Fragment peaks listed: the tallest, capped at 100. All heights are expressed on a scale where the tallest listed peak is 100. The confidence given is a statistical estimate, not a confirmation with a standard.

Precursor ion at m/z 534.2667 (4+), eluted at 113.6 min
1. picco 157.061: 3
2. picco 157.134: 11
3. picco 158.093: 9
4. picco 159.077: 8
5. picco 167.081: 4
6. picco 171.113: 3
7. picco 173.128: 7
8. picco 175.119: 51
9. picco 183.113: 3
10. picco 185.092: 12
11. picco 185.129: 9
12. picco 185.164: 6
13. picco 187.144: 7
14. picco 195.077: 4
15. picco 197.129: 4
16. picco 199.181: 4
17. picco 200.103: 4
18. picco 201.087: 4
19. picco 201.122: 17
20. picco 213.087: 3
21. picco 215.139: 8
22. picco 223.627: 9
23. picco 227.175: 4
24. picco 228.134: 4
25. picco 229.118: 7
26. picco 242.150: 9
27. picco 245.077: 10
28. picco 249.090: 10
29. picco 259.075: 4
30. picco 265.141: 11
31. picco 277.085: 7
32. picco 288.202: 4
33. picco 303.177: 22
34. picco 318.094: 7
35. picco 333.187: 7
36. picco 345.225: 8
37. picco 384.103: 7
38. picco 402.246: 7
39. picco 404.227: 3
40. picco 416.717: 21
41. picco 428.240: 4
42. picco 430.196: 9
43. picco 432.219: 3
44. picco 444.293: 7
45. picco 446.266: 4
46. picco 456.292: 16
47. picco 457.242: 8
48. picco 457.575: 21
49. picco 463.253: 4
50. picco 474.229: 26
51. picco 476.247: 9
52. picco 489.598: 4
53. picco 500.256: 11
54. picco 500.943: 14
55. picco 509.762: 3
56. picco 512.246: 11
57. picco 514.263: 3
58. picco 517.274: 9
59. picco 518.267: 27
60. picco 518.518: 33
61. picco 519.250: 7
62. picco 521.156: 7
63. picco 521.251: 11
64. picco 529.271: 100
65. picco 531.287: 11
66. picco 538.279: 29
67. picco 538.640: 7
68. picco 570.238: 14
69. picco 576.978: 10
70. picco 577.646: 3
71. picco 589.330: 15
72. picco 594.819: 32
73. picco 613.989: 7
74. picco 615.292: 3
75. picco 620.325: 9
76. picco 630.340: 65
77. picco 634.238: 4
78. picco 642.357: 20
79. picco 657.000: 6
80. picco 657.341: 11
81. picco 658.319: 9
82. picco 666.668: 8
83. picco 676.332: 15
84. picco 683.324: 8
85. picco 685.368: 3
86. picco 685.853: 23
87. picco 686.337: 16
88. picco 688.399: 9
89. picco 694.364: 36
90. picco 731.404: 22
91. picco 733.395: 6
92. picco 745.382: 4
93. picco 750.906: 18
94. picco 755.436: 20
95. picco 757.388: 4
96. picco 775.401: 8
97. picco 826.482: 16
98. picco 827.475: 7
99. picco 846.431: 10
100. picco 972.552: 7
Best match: M(ox)EEDLLQALKDTVADRDR
How sure: 99%
Modifications: oxidation on M1 | Molecular formula: C87H148N26O34S | Matched intensity: 56% | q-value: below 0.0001 | Protein match: Cytochrome c domain-containing protein (SPOA0039, Q5LLJ8) | Location: 173-190 | Taxon: Ruegeria pomeroyi | Observed mass: 2133.038 Da | Residues the ladder does not order: M1-E2, T12-D15, R16-D17
Fragment annotation: y1+ (175.12) | y3++ (223.63) | y7++ (416.72) | y8++ (474.23) | y9++ (538.28) | y10++ (594.82) | y11++ (630.34) | y12++ (694.36) | y12+++ (463.25) | y13++ (750.91) | y13+++ (500.94) | y14+++ (538.64) | y15+++ (576.98) | b2+ (277.09) | b4+ (521.16) | b5+ (634.24) | y1-NH3+ (158.09) | y3-H2O+ (428.24) | y5-NH3+ (615.29) | y9-H2O++ (529.27) | y12-H2O++ (685.37) | y12-NH3++ (685.85) | b2-CH4SO+ (213.09) | b2-H2O+ (259.08) | b5-CH4SO+ (570.24) | b6-CH4SO+ (683.32) | a2+ (249.09) | parent-CH4SO++++ (518.27) | internal AL-CO (157.13) | internal VA (171.11) | internal TV-CO (173.13) | internal TV-H2O (183.11) | internal AL (185.13) | internal LL-CO (199.18) | internal QA (200.10) | internal TV (201.12) | internal LL (227.18) | internal DL (229.12) | internal LQ (242.15) | internal ED (245.08) | parent-CH4SO++++ M+1 (518.52)

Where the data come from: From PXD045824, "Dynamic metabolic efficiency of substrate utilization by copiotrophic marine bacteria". Organisms in this study: Alteromonas macleodii and Ruegeria pomeroyi DSS-3. Sample details: strain: DSS-3; material: cells; medium: acetate. The proteins were cleaved with trypsin. The instrument in this experiment was Orbitrap Fusion.